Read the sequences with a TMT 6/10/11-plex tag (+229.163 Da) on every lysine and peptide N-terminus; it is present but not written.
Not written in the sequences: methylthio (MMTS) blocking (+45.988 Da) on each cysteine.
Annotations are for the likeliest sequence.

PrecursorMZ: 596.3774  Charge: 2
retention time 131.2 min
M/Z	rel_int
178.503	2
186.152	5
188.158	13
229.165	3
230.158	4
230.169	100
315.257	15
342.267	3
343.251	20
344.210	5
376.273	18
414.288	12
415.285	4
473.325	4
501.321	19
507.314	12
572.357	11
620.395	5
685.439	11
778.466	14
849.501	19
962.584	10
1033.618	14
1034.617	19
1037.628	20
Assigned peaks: 376.273 = y1; 507.314 = y2; 620.395 = y3; 778.466 = y5; 849.501 = y6; 343.251 = b1; 414.288 = b2; 501.321 = b3; 572.357 = b4; 685.439 = b5; 315.257 = a1; 473.325 = a3; 230.169 = tag ion
First choice: IASAIMK
Estimated probability: 0.99
Modifications: only the fixed ones
Theoretical neutral mass: 1190.7463 Da
Mass error: -5.0 ppm
Explained intensity: 72%
Bond coverage: 6 of 6
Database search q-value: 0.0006
Precursor neutral mass: 1190.740 Da
Order not shown by the fragments: none

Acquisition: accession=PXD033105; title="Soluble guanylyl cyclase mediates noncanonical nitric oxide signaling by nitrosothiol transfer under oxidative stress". Organisms in this study: Mus musculus and Rattus norvegicus. Digestion protease: trypsin. Instrument: Q Exactive HF.